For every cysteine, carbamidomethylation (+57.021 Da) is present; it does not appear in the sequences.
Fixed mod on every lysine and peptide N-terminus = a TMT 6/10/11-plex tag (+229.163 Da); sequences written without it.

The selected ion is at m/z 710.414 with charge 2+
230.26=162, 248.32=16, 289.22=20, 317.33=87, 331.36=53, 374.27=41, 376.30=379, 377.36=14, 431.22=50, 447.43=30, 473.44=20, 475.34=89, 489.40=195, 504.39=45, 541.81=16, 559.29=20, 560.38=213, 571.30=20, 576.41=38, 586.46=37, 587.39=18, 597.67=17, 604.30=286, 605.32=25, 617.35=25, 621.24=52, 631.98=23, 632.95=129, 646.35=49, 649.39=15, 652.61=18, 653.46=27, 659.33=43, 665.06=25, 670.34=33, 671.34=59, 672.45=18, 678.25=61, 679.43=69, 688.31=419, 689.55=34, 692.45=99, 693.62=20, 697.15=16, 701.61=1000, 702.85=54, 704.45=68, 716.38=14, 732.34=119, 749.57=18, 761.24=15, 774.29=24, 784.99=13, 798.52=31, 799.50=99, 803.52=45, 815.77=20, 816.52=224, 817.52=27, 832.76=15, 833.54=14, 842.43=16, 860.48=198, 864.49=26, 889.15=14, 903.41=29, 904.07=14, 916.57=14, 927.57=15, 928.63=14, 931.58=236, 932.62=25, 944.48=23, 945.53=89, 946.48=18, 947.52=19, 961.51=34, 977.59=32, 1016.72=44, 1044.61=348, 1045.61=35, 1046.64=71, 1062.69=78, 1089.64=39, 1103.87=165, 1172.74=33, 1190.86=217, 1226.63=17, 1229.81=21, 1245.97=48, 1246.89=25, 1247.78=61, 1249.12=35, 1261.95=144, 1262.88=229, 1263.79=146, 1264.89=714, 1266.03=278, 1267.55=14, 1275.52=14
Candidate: SGTEQQALK (prob. 99%)
Elemental formula: C55[13C]8H108N14[15N]2O20
Monoisotopic mass: 1418.8135 Da
Share of listed intensity explained: 52%
Cleavages seen: 8 of 8
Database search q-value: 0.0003
Protein match: DNA helicase (PAPYR_487, A0ABQ8UY60)
Taxon: Paratrimastix pyriformis
Observed mass: 1418.813 Da
Residues the ladder does not order: none
Peak labels: b1 (317.33) | b2 (374.27) | y1 (376.30) | y1 13C (377.36) | a3 (447.43) | b3 (475.34) | y2 (489.40) | y3 (560.38) | b4-18 (586.46) | b4-18 13C (587.39) | b4 (604.30) | b4 13C (605.32) | y4 (688.31) | p-18^2 (701.61) | a5 (704.45) | b5 (732.34) | y5-18 (798.52) | y5-17 (799.50) | y5 (816.52) | y5 13C (817.52) | b6 (860.48) | b7 (931.58) | b7 13C (932.62) | y6 (945.53) | y6 13C (946.48) | b8 (1044.61) | b8 13C (1045.61) | y7 (1046.64)

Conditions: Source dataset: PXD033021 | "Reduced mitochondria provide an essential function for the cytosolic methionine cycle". The sample is from Paratrimastix pyriformis. The sample: material: cells; tmt channels: differential centrifugation subcellular fractions (LOPIT). The proteins had been digested by trypsin. MS/MS on Orbitrap Fusion, fragmentation by CID. Fragments were measured at unit resolution, so match them within 0.5 m/z.